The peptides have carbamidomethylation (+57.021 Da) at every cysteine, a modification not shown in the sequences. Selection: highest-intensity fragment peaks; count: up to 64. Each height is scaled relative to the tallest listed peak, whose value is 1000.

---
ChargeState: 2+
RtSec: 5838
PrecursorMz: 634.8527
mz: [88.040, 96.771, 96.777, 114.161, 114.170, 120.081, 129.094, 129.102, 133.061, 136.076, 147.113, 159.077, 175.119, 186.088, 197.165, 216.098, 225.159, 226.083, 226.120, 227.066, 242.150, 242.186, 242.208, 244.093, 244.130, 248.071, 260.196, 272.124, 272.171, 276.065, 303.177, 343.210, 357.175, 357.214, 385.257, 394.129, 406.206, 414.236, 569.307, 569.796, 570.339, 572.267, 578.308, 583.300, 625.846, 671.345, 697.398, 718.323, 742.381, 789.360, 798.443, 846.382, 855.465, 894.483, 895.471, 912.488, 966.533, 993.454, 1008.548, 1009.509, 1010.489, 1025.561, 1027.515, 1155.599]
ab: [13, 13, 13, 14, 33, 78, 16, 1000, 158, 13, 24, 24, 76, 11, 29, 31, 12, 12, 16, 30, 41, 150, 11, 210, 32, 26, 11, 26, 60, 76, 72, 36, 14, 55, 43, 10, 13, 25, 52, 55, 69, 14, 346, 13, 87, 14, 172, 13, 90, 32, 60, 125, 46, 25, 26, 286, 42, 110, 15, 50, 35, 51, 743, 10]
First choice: IKN[+0.9840]GRADGLAPR [probable, 90%]
Modified residues: deamidation on N3
Elemental formula: C53H93N19O17
Calculated monoisotopic mass: 1267.6997 Da
Precursor error: -7.0 ppm
Intensity explained: 50%
Bonds covered: 8 of 11
Precursor neutral mass: 1267.691 Da
Residues whose order the peaks leave open: A6-L9
Fragment assignments:
175.119  y1
272.171  y2
343.210  y3
855.465  y8
912.488  y9
1027.515  y10
578.308  y11^2+
242.186  b2
357.214  b3
414.236  b4
570.339  b5
894.483  y9-H2O
895.471  y9-NH3
1009.509  y10-H2O
1010.489  y10-NH3
569.307  y11-H2O^2+
569.796  y11-NH3^2+
225.159  b2-NH3
625.846  precursor-H2O^2+
242.150  internal GLA
244.093  internal ADG
244.130  internal KN[+0.9840]
357.175  internal ADGL
88.040  D immonium

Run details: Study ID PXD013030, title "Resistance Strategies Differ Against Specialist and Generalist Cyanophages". The sample: organism: Synechococcus; treatment: cyanophage infection. Peptides were produced with trypsin as the protease. Instrument and fragmentation method: Q Exactive, HCD.